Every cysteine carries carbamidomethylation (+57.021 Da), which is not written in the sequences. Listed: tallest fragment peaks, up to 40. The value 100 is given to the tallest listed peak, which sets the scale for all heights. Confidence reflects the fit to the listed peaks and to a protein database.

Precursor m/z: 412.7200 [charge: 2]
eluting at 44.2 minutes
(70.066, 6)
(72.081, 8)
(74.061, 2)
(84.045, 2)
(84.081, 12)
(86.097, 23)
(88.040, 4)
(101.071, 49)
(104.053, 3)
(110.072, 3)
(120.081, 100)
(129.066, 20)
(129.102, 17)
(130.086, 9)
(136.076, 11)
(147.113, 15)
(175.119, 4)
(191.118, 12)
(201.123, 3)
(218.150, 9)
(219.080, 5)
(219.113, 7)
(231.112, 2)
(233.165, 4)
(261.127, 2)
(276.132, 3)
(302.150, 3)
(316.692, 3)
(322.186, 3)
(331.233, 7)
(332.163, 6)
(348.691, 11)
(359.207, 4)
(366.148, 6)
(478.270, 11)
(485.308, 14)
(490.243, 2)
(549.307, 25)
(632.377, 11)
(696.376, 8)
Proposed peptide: GAFAM[+15.9949]LAK, almost certain, 99%
Elemental formula: C37H61N9O10S; Bond coverage: 6 of 7; Protein match: Thioredoxin family protein (PBR_1467, D8DTI3); Position in protein: 208-215; Species: Segatella baroniae; Precursor neutral mass: 823.425 Da
Assigned peaks:
mz,ion
147.113,y1
218.150,y2
331.233,y3
478.270,y4
549.307,y5
696.376,y6
348.691,y6++
129.066,b2
276.132,b3
129.102,y1-H2O
130.086,y1-NH3
201.123,y2-NH3
485.308,y5-CH4SO
632.377,y6-CH4SO
316.692,y6-CH4SO++
101.071,a2
191.118,internal-AF-CO
219.080,internal-AM[+15.9949]
219.113,internal-AF
261.127,internal-M[+15.9949]L
332.163,internal-AM[+15.9949]L
366.148,internal-FAM[+15.9949]
84.081,immonium K-NH3
86.097,immonium L/I
104.053,immonium M
120.081,immonium F

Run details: The material is from Segatella baroniae B14. Sample conditions: strain: B14; material: cells; medium: M2-B. Cleavage enzyme: trypsin. MS instrument: Q Exactive HF | fragmentation: HCD.